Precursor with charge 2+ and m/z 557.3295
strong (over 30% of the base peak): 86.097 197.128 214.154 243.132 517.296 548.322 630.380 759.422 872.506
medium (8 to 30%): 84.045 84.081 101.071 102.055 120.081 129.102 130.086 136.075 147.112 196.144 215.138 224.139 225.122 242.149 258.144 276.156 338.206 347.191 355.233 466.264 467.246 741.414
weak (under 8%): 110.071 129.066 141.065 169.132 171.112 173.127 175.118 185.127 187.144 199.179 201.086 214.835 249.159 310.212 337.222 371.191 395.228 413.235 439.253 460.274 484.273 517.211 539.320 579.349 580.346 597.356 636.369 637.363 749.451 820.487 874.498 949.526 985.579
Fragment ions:
84.045,Imm-E-H2O
84.081,Imm-K-NH3
86.097,Imm-L/I
101.071,a1
102.055,Imm-E
129.102,y1-H2O
130.086,y1-NH3
147.112,y1
171.112,int LG
185.127,int LA
201.086,int AE
214.154,a2
215.138,int LE-CO
224.139,b2-H2O
225.122,b2-NH3
242.149,b2
243.132,int LE
258.144,y2-H2O
276.156,y2
337.222,b3-H2O
338.206,b3-NH3
347.191,y3
355.233,b3
371.191,int GLAE
413.235,int LELG
460.274,y4
466.264,b4-H2O
467.246,b4-NH3
484.273,b4
517.296,y5
548.322,prec-H2O 2+
579.349,b5-H2O
597.356,b5
630.380,y6
636.369,b6-H2O
741.414,y7-H2O
749.451,b7-H2O
759.422,y7
820.487,b8-H2O
872.506,y8
949.526,b9-H2O
Candidate peptides:
1) QLLELGLAEK (0.99)
Molecular formula: C50H88N12O16
Monoisotopic mass: 1112.6441 Da
Precursor error: +0.3 ppm
Intensity explained: 85%
Cleavages seen: 8 of 9
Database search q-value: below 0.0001
Protein: Peptidoglycan-recognition protein (100117452, A0A7M6UDC7)
Residues: 151-160
Measured neutral mass: 1112.644 Da
Order not fixed by the main ion series: Q1-L2

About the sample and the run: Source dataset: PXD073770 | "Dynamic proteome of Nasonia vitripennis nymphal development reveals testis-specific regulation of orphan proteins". Sample source (organism): Nasonia vitripennis. Digestion was done with trypsin. Note that the instrument was Q Exactive HF.